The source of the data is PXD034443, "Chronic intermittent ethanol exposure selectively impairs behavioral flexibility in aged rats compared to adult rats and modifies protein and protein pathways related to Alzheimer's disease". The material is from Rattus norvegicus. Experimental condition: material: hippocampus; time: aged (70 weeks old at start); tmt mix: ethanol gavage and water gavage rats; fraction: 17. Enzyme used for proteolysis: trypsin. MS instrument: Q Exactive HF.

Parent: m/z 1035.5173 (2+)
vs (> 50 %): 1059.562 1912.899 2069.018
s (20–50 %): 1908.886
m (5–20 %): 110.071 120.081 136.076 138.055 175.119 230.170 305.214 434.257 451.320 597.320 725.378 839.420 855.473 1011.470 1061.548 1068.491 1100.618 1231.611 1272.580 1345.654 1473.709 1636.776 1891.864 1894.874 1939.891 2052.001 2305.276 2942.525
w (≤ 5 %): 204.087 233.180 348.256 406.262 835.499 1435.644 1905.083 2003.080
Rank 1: [TMTpro]-EYQNGDGFGYLLSFR
Probability: 99%
Intensity explained: 42%
Backbone bonds with an ion: 10 of 14
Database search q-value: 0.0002
Organism: Rattus norvegicus
Precursor neutral mass: 2069.020 Da
Stretches of unproven order: G5-D6, L11-F14
What each peak is:
mz,ion
175.119,y1
855.473,y7
1059.562,y9
1231.611,y11
1345.654,y12
1473.709,y13
1636.776,y14
434.257,b1
597.320,b2
725.378,b3
839.420,b4
1011.470,b6
1068.491,b7
1272.580,b9
1435.644,b10
406.262,a1
120.081,immonium F
136.076,immonium Y
305.214,cleaved tag
Likely co-fragmented peptide: [TMTpro]-AALFQHQPPRPFPIIATDLEGDSSAITEDEVTLVR (4+), giving b5 835.499, y9 1061.548, b7 1100.618, b14 1905.083, b18 2305.276